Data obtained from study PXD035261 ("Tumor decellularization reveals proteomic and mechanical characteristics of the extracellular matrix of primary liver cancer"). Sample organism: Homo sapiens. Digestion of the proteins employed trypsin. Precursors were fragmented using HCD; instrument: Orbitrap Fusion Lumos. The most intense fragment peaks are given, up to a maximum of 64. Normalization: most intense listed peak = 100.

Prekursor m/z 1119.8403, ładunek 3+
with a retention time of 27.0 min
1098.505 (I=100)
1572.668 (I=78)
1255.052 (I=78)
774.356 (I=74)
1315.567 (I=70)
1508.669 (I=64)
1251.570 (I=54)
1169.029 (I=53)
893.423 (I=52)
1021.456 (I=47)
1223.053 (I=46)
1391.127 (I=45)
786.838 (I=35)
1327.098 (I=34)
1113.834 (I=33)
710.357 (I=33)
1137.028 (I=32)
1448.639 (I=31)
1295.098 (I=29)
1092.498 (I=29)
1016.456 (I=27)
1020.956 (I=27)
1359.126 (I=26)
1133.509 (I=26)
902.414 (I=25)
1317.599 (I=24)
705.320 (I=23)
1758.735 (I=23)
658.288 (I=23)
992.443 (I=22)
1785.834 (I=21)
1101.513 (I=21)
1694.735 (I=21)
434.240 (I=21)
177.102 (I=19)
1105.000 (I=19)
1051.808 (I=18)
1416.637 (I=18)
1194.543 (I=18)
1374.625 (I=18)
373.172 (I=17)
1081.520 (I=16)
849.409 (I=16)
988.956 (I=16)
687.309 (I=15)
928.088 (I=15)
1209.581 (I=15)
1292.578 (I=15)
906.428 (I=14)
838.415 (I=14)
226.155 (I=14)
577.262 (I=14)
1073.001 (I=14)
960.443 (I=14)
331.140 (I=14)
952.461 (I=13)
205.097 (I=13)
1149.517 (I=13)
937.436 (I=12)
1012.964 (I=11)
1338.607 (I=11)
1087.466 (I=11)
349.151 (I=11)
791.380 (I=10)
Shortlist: no reliable match